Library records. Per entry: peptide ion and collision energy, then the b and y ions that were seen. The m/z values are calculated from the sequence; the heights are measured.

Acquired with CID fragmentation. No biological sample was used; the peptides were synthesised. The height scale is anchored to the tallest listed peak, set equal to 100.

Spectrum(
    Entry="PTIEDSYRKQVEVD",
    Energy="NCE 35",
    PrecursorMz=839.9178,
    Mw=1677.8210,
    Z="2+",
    mass_to_charge=[312.192, 441.234, 545.780, 556.261, 562.291, 589.283, 609.809, 619.804, 643.293, 659.344, 684.326, 717.378, 723.865, 740.868, 773.399, 791.391, 806.357, 873.479, 962.458, 1036.542, 1090.553, 1123.574, 1218.611, 1238.601, 1317.680, 1367.644, 1480.728],
    relInt=[2, 5, 2, 15, 2, 2, 15, 2, 2, 33, 2, 8, 69, 17, 100, 11, 2, 5, 12, 4, 16, 23, 9, 12, 6, 6, 1],
    ann=["b3", "b4", "b9(2+)", "b5", "y9(2+)", "y5", "b10(2+)", "y10(2+)", "b6", "b11(2+)", "y11(2+)", "y6", "b12(2+)", "y12(2+)", "b13(2+)", "y13(2+)", "b7", "y7", "b8", "y8", "b9", "y9", "b10", "y10", "b11", "y11", "y12"]
)

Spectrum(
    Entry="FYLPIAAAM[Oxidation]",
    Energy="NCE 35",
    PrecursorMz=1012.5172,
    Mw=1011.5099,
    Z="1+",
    mass_to_charge=[379.165, 424.223, 492.249, 521.276, 589.301, 634.360, 702.385, 705.397, 776.434, 847.471, 865.449],
    relInt=[10, 10, 4, 6, 72, 12, 24, 32, 55, 100, 2],
    ann=["y4", "b3", "y5", "b4", "y6", "b5", "y7", "b6", "b7", "b8", "y8"]
)

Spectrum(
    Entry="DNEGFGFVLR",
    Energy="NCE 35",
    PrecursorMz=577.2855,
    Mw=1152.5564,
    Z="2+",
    mass_to_charge=[175.119, 230.077, 288.203, 359.120, 387.271, 398.229, 416.141, 462.751, 519.772, 534.340, 563.210, 591.361, 620.231, 738.430, 767.299, 795.451, 866.368, 924.494, 979.452],
    relInt=[4, 17, 19, 16, 30, 2, 7, 5, 3, 14, 31, 100, 4, 25, 6, 65, 7, 25, 7],
    ann=["y1", "b2", "y2", "b3", "y3", "y7(2+)", "b4", "y8(2+)", "y9(2+)", "y4", "b5", "y5", "b6", "y6", "b7", "y7", "b8", "y8", "b9"]
)

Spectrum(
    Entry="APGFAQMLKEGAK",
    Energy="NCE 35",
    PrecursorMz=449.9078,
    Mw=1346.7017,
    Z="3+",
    mass_to_charge=[169.097, 444.224, 488.268, 561.802, 590.313, 638.840],
    relInt=[4, 4, 5, 5, 100, 12],
    ann=["b2", "b5", "y9(2+)", "y10(2+)", "y11(2+)", "y12(2+)"]
)

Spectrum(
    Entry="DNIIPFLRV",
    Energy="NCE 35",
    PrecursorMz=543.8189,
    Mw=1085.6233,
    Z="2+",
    mass_to_charge=[230.077, 274.187, 316.200, 343.161, 429.284, 456.245, 485.279, 486.305, 534.340, 631.393, 744.477, 813.451, 857.561],
    relInt=[9, 2, 1, 27, 1, 55, 13, 3, 3, 100, 22, 2, 4],
    ann=["b2", "y2", "y5(2+)", "b3", "y7(2+)", "b4", "b8(2+)", "y8(2+)", "y4", "y5", "y6", "b7", "y7"]
)